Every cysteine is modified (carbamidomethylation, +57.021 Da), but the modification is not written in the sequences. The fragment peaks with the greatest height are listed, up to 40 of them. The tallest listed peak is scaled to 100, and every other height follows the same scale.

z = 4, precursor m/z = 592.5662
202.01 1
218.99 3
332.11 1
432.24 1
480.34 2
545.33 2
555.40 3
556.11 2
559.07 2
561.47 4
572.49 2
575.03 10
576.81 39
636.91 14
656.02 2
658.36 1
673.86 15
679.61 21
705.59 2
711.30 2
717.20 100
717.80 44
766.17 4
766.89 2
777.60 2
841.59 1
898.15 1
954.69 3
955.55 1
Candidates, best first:
* AM[Oxidation]LQLLQDKDTYSWLLKER 0.99
Mods: oxidation on M2
Monoisotopic mass: 2366.2304 Da
Precursor mass error: +2.2 ppm
Explained intensity: 60%
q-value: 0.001
Protein's organism: Homo sapiens
Neutral mass: 2366.236 Da
Fragment assignments:
mz,ion
717.20,y(17)+++
679.61,y(16)+++
673.86,y(16)-NH3+++ or y(16)-H2O+++
636.91,y(15)+++
766.17,y(18)+++
561.47,y(13)+++
218.99,b(2)
954.69,y(15)++
656.02,y(10)++
777.60,y(12)++
545.33,y(4)
332.11,b(3)
432.24,y(3)

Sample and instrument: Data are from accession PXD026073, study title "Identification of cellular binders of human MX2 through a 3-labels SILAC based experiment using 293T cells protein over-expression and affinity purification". Species: Homo sapiens. Conditions of this sample: strain: 293T; material: cell lysate; extract: streptavidin affinity purification. Enzyme used for proteolysis: trypsin. Measured on LTQ Orbitrap Velos. MS2 resolution: low (0.5 m/z tolerance).